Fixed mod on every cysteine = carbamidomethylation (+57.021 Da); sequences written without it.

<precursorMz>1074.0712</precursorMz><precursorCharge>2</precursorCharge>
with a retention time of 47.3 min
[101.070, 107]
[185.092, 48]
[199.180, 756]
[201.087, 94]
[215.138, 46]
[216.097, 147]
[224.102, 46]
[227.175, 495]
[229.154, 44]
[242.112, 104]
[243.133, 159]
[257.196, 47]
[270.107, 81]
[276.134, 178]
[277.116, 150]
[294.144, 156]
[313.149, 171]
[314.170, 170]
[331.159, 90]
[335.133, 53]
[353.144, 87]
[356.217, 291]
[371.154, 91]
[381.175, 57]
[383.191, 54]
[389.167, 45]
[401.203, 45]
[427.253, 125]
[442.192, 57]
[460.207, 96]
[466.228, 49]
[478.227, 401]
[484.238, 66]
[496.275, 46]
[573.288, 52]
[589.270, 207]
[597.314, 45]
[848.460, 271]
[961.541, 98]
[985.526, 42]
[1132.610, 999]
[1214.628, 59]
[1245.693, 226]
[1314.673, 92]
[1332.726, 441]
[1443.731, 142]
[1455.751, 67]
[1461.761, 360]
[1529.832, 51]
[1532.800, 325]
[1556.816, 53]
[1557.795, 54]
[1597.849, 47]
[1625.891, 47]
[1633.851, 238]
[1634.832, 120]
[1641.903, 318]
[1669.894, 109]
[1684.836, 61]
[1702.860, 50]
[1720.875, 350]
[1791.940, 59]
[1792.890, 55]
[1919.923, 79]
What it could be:
#1 IIEASTAESIGNIRTLPSQF, probability 0.99
Modifications: none
Formula: C94H155N25O32
Calculated mass: 2146.1270 Da
Mass error: +0.4 ppm
Matched intensity: 78%
Protein's organism: Pseudomonas aeruginosa
Precursor neutral mass: 2146.128 Da
Fragment assignments:
[101.070, 107] immonium Q
[185.092, 48] int(PS)
[199.180, 756] a2
[201.087, 94] int(EA)
[215.138, 46] int(TL)
[216.097, 147] int(SQ)
[224.102, 46] n/a
[227.175, 495] b2
[229.154, 44] n/a
[242.112, 104] n/a
[243.133, 159] int(IE)
[257.196, 47] n/a
[270.107, 81] n/a
[276.134, 178] y2-H2O
[277.116, 150] y2-NH3
[294.144, 156] y2
[313.149, 171] int(PSQ)
[314.170, 170] int(IEA)
[331.159, 90] int(ASTA)
[335.133, 53] n/a
[353.144, 87] n/a
[356.217, 291] b3
[371.154, 91] n/a
[381.175, 57] y3
[383.191, 54] n/a
[389.167, 45] int(EAST)
[401.203, 45] int(IEAS)
[427.253, 125] b4
[442.192, 57] n/a
[460.207, 96] n/a
[466.228, 49] n/a
[478.227, 401] y4
[484.238, 66] n/a
[496.275, 46] b5-H2O
[573.288, 52] n/a
[589.270, 207] n/a
[597.314, 45] b6-H2O
[848.460, 271] y7
[961.541, 98] y8
[985.526, 42] n/a
[1132.610, 999] y10
[1214.628, 59] n/a
[1245.693, 226] y11
[1314.673, 92] n/a
[1332.726, 441] y12
[1443.731, 142] n/a
[1455.751, 67] n/a
[1461.761, 360] y13
[1529.832, 51] n/a
[1532.800, 325] y14
[1556.816, 53] b15
[1557.795, 54] n/a
[1597.849, 47] n/a
[1625.891, 47] n/a
[1633.851, 238] y15
[1634.832, 120] n/a
[1641.903, 318] a16
[1669.894, 109] b16
[1684.836, 61] n/a
[1702.860, 50] y16-H2O
[1720.875, 350] y16
[1791.940, 59] n/a
[1792.890, 55] n/a
[1919.923, 79] n/a

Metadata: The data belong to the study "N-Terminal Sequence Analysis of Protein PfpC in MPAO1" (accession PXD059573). Sample species: Pseudomonas aeruginosa PAO1. Recorded for this sample: strain: MPAO1; extract: in-gel protease digest. The peptides result from digestion with chymotrypsin. Acquisition was done on Q Exactive HF.